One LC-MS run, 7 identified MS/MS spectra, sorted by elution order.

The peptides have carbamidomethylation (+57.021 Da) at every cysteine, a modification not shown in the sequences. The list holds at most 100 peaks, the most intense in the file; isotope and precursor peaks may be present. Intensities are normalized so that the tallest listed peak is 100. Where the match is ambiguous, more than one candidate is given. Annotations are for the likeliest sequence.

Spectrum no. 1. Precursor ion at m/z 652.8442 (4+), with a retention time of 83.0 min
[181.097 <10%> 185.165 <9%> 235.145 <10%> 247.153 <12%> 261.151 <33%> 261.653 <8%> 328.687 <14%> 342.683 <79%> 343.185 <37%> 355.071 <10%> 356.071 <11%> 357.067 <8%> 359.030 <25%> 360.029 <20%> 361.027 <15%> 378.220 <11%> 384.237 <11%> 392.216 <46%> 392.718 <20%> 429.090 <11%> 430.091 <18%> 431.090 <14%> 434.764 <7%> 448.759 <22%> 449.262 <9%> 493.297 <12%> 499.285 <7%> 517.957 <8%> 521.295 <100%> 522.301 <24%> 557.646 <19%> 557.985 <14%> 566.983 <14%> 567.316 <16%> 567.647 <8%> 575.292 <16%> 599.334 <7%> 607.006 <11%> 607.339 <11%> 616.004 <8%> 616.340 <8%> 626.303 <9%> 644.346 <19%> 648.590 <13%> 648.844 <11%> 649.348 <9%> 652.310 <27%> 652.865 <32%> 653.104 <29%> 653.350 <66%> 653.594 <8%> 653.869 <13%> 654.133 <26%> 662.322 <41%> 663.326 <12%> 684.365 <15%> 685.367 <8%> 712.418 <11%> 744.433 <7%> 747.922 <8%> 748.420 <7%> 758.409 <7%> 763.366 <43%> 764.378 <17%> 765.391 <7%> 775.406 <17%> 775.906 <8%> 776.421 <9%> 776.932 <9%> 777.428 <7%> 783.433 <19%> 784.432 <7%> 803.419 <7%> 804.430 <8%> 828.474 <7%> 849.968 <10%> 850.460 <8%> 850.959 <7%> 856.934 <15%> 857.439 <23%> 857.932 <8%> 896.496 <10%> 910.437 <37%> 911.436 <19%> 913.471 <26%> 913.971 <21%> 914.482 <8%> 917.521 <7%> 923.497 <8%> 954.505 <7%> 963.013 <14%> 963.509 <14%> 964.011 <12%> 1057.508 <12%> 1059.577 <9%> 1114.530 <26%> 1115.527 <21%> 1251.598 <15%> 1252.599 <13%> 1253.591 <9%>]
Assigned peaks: 261.151 -> b4²⁺; 261.653 -> b4²⁺ isotope; 342.683 -> b5²⁺; 343.185 -> b5²⁺ isotope; 384.237 -> b3; 392.216 -> b6²⁺; 392.718 -> b6²⁺ isotope; 448.759 -> b7²⁺; 449.262 -> b7²⁺ isotope; 517.957 -> b13³⁺; 521.295 -> b4; 522.301 -> b4 isotope; 566.983 -> b14³⁺; 567.316 -> b14³⁺ isotope; 567.647 -> b14³⁺ 2nd isotope; 575.292 -> y5; 616.004 -> b15³⁺; 616.340 -> b15³⁺ isotope; 626.303 -> y11²⁺; 648.590 -> p-NH3⁴⁺; 648.844 -> p-NH3⁴⁺ isotope; 662.322 -> y6; 663.326 -> y6 isotope; 684.365 -> b5; 685.367 -> b5 isotope; 747.922 -> b12²⁺; 748.420 -> b12²⁺ isotope; 763.366 -> y7; 775.406 -> y14²⁺; 775.906 -> y14²⁺ isotope; 776.421 -> b13²⁺; 783.433 -> b6; 784.432 -> b6 isotope; 849.968 -> b14²⁺; 856.934 -> y15²⁺; 857.439 -> y15²⁺ isotope; 896.496 -> b7; 910.437 -> y8; 911.436 -> y8 isotope; 913.471 -> y16²⁺; 913.971 -> y16²⁺ isotope; 923.497 -> b15²⁺; 954.505 -> y17-NH3²⁺; 963.013 -> y17²⁺; 963.509 -> y17²⁺ isotope; 964.011 -> y17²⁺ 2nd isotope; 1057.508 -> y9; 1059.577 -> b8; 1114.530 -> y10; 1115.527 -> y10 isotope; 1251.598 -> y11; 1252.599 -> y11 isotope
Best hit: RLNHYVLYKAVHGFFTSNNATR 99%
Formula: C119H178N36O31 | Error: +0.7 ppm | Order taken from the database: R1-N3, K9-V11, N18-R22

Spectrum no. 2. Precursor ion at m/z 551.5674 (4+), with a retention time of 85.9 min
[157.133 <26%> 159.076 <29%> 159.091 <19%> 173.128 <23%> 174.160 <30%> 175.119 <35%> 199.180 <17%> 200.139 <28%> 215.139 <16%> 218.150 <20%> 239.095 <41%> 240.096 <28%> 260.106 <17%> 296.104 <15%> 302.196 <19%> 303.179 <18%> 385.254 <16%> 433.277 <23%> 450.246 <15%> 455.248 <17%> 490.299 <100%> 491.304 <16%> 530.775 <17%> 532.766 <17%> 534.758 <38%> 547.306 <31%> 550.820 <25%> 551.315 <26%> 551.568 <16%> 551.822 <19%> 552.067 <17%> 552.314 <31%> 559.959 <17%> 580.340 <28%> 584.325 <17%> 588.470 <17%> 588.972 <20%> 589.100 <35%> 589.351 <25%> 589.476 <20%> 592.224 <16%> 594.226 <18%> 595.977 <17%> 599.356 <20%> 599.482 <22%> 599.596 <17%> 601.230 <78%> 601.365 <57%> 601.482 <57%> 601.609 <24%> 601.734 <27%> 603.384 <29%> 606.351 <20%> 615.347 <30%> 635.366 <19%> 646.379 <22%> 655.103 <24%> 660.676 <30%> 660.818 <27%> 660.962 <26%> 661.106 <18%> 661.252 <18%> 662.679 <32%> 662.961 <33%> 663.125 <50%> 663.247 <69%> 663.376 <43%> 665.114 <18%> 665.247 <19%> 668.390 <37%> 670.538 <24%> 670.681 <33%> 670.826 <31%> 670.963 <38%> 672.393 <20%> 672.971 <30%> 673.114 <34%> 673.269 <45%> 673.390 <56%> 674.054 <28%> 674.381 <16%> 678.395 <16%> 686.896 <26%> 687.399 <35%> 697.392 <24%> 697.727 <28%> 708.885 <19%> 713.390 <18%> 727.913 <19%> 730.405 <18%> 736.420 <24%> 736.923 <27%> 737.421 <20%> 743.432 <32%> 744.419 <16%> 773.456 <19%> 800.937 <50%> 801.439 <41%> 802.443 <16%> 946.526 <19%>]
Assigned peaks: 157.133 -> a2; 200.139 -> y2-H2O; 218.150 -> y2; 302.196 -> y6²⁺; 433.277 -> y4; 490.299 -> y5; 491.304 -> y5 isotope; 547.306 -> p-NH3⁴⁺; 551.568 -> p⁴⁺; 551.822 -> p⁴⁺ isotope; 603.384 -> y6; 686.896 -> y12²⁺; 687.399 -> y12²⁺ isotope; 697.392 -> y18³⁺; 697.727 -> y18³⁺ isotope; 736.420 -> b12²⁺; 736.923 -> b12²⁺ isotope; 737.421 -> b12²⁺ 2nd isotope; 743.432 -> y13²⁺; 800.937 -> b13²⁺; 801.439 -> b13²⁺ isotope
Best hit: LAKYNQILRIEEELGSKAK 90%
Formula: C98H167N27O30 | Error: +1.5 ppm | Order taken from the database: A2-Q6, L8-E12, S16-K17, A18-K19

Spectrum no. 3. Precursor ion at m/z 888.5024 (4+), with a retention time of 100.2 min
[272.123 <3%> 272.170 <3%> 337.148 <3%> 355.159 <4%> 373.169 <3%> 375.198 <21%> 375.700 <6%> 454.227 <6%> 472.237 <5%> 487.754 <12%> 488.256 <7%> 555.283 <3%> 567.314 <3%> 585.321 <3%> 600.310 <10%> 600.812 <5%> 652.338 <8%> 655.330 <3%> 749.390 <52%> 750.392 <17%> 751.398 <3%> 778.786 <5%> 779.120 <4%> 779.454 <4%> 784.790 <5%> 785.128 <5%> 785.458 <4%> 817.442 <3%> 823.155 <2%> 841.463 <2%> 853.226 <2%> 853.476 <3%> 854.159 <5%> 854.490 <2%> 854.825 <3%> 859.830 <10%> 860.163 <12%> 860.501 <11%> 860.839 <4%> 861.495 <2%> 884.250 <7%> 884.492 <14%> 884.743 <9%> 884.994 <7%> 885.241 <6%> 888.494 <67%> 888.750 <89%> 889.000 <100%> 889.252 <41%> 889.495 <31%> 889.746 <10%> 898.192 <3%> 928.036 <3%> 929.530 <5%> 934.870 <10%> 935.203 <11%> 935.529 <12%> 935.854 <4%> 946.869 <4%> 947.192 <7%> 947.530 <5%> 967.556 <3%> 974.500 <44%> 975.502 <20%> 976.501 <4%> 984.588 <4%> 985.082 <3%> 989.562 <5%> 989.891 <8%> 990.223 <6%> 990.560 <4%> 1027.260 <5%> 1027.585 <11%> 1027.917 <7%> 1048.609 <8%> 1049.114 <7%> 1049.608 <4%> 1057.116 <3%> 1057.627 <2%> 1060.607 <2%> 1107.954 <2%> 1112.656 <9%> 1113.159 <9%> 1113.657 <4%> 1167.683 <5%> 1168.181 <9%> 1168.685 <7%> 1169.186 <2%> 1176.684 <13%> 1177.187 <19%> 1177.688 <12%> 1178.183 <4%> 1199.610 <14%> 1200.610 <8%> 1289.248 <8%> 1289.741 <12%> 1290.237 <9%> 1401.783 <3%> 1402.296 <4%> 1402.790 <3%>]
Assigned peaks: 272.123 -> b3; 355.159 -> b4-H2O; 373.169 -> b4; 375.198 -> y7²⁺; 375.700 -> y7²⁺ isotope; 454.227 -> b5-H2O; 472.237 -> b5; 487.754 -> y9²⁺; 488.256 -> y9²⁺ isotope; 555.283 -> y5; 567.314 -> b6-H2O; 585.321 -> b6; 600.310 -> y11²⁺; 600.812 -> y11²⁺ isotope; 652.338 -> y6; 655.330 -> y12-H2O²⁺; 749.390 -> y7; 750.392 -> y7 isotope; 751.398 -> y7 2nd isotope; 784.790 -> b21³⁺; 785.128 -> b21³⁺ isotope; 785.458 -> b21³⁺ 2nd isotope; 841.463 -> b8; 859.830 -> b23³⁺; 860.163 -> b23³⁺ isotope; 860.501 -> b23³⁺ 2nd isotope; 860.839 -> b23³⁺ 3rd isotope; 884.250 -> p-NH3⁴⁺; 888.494 -> p⁴⁺; 888.750 -> p⁴⁺ isotope; 889.000 -> p⁴⁺ 2nd isotope; 889.252 -> p⁴⁺ 3rd isotope; 928.036 -> b17²⁺; 934.870 -> b25³⁺; 935.203 -> b25³⁺ isotope; 935.529 -> b25³⁺ 2nd isotope; 946.869 -> y25³⁺; 974.500 -> y9; 975.502 -> y9 isotope; 976.501 -> y9 2nd isotope; 984.588 -> b18²⁺; 985.082 -> b18²⁺ isotope; 989.562 -> y26³⁺; 989.891 -> y26³⁺ isotope; 990.223 -> y26³⁺ 2nd isotope; 990.560 -> y26³⁺ 3rd isotope; 1027.260 -> y27³⁺; 1027.585 -> y27³⁺ isotope; 1027.917 -> y27³⁺ 2nd isotope; 1048.609 -> b19²⁺; 1049.114 -> b19²⁺ isotope; 1049.608 -> b19²⁺ 2nd isotope; 1112.656 -> b20²⁺; 1113.159 -> b20²⁺ isotope; 1113.657 -> b20²⁺ 2nd isotope; 1167.683 -> b21-H2O²⁺; 1168.181 -> b21-NH3²⁺; 1168.685 -> b21-NH3²⁺ isotope; 1169.186 -> b21-NH3²⁺ 2nd isotope; 1176.684 -> b21²⁺; 1177.187 -> b21²⁺ isotope; 1177.688 -> b21²⁺ 2nd isotope; 1178.183 -> b21²⁺ 3rd isotope; 1199.610 -> y11; 1200.610 -> y11 isotope; 1289.248 -> b23²⁺; 1289.741 -> b23²⁺ isotope; 1290.237 -> b23²⁺ 2nd isotope; 1401.783 -> b25²⁺; 1402.296 -> b25²⁺ isotope; 1402.790 -> b25²⁺ 2nd isotope
Best hit: AAETVLKQQGVLALRLYLQKQPQPQPPPPEGR 99%
Formula: C160H264N46O45 | Error: +0.6 ppm | Order taken from the database: A1-E3, Q9-Y17, P22-Q23, P24-Q25, P28-R32

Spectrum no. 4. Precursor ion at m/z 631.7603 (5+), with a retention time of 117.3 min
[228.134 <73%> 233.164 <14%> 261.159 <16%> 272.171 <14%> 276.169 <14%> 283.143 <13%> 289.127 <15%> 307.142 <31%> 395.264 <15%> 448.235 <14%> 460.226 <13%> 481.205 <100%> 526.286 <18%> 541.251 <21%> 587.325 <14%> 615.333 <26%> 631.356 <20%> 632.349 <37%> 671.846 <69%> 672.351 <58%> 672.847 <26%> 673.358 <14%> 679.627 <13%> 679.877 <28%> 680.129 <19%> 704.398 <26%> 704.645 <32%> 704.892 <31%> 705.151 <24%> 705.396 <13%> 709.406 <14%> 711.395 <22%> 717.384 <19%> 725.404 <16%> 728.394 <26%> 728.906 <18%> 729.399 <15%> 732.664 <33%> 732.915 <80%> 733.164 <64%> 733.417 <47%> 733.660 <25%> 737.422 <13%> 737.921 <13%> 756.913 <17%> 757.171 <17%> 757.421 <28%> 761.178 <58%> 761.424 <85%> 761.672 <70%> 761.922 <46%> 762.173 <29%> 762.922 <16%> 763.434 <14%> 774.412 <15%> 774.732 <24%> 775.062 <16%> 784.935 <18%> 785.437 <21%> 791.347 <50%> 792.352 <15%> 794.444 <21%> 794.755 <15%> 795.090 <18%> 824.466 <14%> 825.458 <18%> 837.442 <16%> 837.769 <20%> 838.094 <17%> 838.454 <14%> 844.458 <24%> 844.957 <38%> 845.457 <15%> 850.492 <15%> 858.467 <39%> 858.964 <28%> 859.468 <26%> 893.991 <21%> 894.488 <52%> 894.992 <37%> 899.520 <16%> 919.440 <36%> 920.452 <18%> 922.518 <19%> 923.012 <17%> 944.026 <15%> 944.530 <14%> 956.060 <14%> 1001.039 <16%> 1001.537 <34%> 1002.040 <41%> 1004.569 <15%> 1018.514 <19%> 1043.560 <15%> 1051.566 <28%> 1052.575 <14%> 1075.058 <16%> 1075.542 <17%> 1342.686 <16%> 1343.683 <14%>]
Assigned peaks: 228.134 -> b2; 307.142 -> y2; 448.235 -> y11³⁺; 460.226 -> y7²⁺; 541.251 -> y4; 671.846 -> y11²⁺; 672.351 -> y11²⁺ isotope; 672.847 -> y11²⁺ 2nd isotope; 728.394 -> y12²⁺; 784.935 -> y13²⁺; 785.437 -> b13-NH3²⁺; 791.347 -> y6; 792.352 -> y6 isotope; 850.492 -> b14²⁺; 858.467 -> y14²⁺; 858.964 -> y14²⁺ isotope; 859.468 -> y14²⁺ 2nd isotope; 919.440 -> y7; 922.518 -> y15²⁺; 923.012 -> y15²⁺ isotope; 1018.514 -> y8; 1342.686 -> y11; 1343.683 -> y11 isotope
Best hit: LNLVQRNVNIFKFIIPNIVKYSPHCK 99%
Formula: C147H236N40O35S | Error: +0.4 ppm | Order taken from the database: L1-N2, L3-F11, P16-I18, Y21-S22, P23-H24, C25-K26

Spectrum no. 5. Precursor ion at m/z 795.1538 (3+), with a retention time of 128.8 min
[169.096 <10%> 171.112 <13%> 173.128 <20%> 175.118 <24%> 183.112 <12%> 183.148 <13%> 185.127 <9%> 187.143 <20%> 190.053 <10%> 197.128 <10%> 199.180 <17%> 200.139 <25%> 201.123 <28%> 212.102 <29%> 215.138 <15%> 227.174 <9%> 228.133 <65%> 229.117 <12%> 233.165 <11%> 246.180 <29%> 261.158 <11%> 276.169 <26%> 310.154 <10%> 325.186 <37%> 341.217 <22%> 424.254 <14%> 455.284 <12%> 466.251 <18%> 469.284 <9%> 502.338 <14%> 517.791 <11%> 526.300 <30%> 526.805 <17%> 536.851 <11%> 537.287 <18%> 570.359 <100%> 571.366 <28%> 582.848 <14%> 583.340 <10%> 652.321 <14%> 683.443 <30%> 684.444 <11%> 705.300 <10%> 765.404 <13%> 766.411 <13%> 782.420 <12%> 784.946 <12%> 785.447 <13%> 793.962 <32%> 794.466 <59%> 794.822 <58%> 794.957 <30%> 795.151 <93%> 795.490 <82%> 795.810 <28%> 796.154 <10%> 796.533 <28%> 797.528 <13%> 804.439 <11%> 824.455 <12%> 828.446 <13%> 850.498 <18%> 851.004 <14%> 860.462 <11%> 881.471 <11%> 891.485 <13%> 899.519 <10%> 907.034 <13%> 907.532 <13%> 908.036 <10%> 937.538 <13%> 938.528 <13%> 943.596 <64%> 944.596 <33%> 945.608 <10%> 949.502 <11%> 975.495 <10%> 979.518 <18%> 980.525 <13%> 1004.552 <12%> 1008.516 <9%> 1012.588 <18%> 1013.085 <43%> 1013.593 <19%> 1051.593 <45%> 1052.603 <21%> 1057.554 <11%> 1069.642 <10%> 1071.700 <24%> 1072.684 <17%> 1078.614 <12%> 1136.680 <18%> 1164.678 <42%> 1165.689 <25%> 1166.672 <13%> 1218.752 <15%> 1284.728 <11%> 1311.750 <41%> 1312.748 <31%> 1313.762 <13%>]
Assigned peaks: 199.180 -> internal-II-CO; 200.139 -> a2; 212.102 -> internal-PN; 227.174 -> internal-II; 228.133 -> b2; 233.165 -> internal-IF-CO; 246.180 -> y2; 261.158 -> internal-IF; 276.169 -> internal-FK; 325.186 -> internal-IPN; 341.217 -> b3; 424.254 -> internal-PNIV; 469.284 -> b8²⁺; 502.338 -> internal-KFII; 517.791 -> b9-NH3²⁺; 526.300 -> b9²⁺; 526.805 -> b9²⁺ isotope; 570.359 -> y5; 571.366 -> y5 isotope; 582.848 -> b10²⁺; 683.443 -> y6; 684.444 -> y6 isotope; 784.946 -> b13-H2O²⁺; 785.447 -> b13-NH3²⁺; 850.498 -> b14²⁺; 851.004 -> b14²⁺ isotope; 907.034 -> b15²⁺; 907.532 -> b15²⁺ isotope; 908.036 -> b15²⁺ 2nd isotope; 937.538 -> b8; 943.596 -> y8; 944.596 -> y8 isotope; 945.608 -> y8 2nd isotope; 1012.588 -> b17²⁺; 1013.085 -> y17-NH3²⁺; 1013.593 -> y17-NH3²⁺ isotope; 1051.593 -> b9; 1052.603 -> b9 isotope; 1069.642 -> y18-NH3²⁺; 1071.700 -> y9; 1136.680 -> a10; 1164.678 -> b10; 1165.689 -> b10 isotope; 1218.752 -> y10; 1311.750 -> b11; 1312.748 -> b11 isotope; 1313.762 -> b11 2nd isotope
Best hit: LNLVQRNVNIFKFIIPNIVK picked at isotope +1 90%
Formula: C113H188N30O26 | Order taken from the database: L1-N2, V4-V8, F13-I14, P16-N17, V19-K20

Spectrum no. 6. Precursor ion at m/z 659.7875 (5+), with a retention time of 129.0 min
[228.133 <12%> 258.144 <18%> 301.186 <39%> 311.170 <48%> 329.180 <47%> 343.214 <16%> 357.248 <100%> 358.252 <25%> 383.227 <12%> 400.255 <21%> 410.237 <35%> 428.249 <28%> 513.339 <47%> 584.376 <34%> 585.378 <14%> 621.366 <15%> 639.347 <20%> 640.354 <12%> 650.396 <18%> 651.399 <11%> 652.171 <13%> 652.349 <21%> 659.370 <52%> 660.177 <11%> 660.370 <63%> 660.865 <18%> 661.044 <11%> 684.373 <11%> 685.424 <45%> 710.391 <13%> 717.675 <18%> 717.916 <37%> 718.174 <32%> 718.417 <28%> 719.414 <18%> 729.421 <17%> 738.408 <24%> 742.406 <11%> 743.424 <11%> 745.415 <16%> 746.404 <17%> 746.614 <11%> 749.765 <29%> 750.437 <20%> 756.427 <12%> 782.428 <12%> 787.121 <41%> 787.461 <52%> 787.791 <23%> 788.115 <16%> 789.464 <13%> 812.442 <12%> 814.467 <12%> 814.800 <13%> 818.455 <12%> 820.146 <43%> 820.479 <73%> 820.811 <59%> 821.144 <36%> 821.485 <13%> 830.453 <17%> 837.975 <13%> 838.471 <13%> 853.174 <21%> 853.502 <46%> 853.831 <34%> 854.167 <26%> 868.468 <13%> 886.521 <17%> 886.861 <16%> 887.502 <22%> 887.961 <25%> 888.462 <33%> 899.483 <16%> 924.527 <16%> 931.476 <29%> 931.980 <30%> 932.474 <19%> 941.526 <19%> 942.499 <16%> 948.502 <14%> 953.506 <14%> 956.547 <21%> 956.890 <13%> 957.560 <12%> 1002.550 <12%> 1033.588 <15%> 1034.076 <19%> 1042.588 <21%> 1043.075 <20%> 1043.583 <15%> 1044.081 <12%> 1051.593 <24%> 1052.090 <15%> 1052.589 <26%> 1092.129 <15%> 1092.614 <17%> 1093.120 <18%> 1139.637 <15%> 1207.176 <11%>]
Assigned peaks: 228.133 -> internal-AGV; 258.144 -> internal-SGL; 301.186 -> a4; 311.170 -> b4-H2O; 329.180 -> b4; 343.214 -> y7²⁺; 357.248 -> y3; 358.252 -> y3 isotope; 400.255 -> a5; 410.237 -> b5-H2O; 428.249 -> b5; 513.339 -> y5; 584.376 -> y6; 585.378 -> y6 isotope; 639.347 -> b7; 640.354 -> b7 isotope; 685.424 -> y7; 738.408 -> b8; 787.121 -> y24³⁺; 787.461 -> y24³⁺ isotope; 787.791 -> y24³⁺ 2nd isotope; 820.146 -> y25³⁺; 820.479 -> y25³⁺ isotope; 820.811 -> y25³⁺ 2nd isotope; 821.144 -> y25³⁺ 3rd isotope; 853.174 -> y26³⁺; 853.502 -> y9-H2O; 956.547 -> y29³⁺; 1139.637 -> y13
Best hit: ASGLVPNVVVLVATVRALKMHGGGPSVTAGVPLK 90%
Formula: C148H256N42O40S | Error: +0.0 ppm | Order taken from the database: A1-L4, P6-N7, L11-H21, G22-V27, G30-V31, P32-K34

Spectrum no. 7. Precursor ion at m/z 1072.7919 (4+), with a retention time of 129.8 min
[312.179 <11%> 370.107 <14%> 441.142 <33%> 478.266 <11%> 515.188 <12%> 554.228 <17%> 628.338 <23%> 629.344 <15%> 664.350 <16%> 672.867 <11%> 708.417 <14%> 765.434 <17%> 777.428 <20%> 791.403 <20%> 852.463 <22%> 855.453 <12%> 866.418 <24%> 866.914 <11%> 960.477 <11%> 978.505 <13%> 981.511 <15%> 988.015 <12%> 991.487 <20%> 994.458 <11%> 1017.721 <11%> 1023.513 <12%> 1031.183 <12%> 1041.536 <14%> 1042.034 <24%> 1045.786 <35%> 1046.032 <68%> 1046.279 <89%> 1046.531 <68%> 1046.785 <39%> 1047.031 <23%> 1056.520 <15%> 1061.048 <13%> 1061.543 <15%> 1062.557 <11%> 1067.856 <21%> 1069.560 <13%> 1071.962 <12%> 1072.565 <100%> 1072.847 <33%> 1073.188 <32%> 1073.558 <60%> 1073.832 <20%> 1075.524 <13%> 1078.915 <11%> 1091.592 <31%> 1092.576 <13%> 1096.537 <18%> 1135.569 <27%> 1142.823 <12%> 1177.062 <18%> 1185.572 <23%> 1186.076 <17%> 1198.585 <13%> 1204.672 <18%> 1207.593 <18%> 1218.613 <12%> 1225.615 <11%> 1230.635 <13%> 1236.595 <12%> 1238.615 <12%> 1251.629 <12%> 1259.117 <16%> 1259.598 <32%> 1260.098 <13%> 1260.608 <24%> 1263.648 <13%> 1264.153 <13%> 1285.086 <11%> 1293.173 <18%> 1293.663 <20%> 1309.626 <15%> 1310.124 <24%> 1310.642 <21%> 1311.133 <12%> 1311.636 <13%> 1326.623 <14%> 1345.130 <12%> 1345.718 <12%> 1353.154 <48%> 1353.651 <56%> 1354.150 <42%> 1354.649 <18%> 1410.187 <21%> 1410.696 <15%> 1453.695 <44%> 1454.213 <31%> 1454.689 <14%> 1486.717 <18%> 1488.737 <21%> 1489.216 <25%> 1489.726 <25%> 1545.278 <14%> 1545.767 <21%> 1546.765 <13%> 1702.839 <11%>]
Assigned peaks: 312.179 -> y2; 478.266 -> b4; 664.350 -> b5; 672.867 -> b13-H2O²⁺; 708.417 -> y6; 765.434 -> y7; 777.428 -> b6; 852.463 -> y8; 866.418 -> y15²⁺; 866.914 -> y15²⁺ isotope; 960.477 -> b9-H2O; 978.505 -> b9; 981.511 -> y9; 1091.592 -> b10; 1096.537 -> y10; 1204.672 -> b11; 1259.598 -> y11; 1260.608 -> y11 isotope; 1345.718 -> b13-NH3
Best hit: KYSVWIGGSILASLFTFQQMWISKQEYDESGPSIVHR 90%
Formula: C198H295N49O56S | Error: -1.8 ppm | Order taken from the database: K1-V4, G7-S9, A12-I22, S23-E26, P32-V35, H36-R37

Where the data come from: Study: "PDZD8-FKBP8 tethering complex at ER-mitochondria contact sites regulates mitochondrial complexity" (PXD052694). The origin of the sample is Mus musculus. Proximity labeling with TurboID knocked into the endogenous Pdzd8 locus of mouse Neuro2a cells was used to identify proteins near PDZD8 at ER-mitochondria contact sites. Cells were labeled with biotin and biotinylated peptides were enriched and identified by LC-MS/MS. Recorded for this sample: strain: Neuro2a; material: cells; genotype: Pdzd8-V5-TurboID knock-in; treatment: biotin; dose: 50 µM; time: 30 min; medium: DMEM complete; extract: streptavidin-enriched biotinylated peptides. The peptides come from proteins digested with trypsin. Instrument: Q Exactive.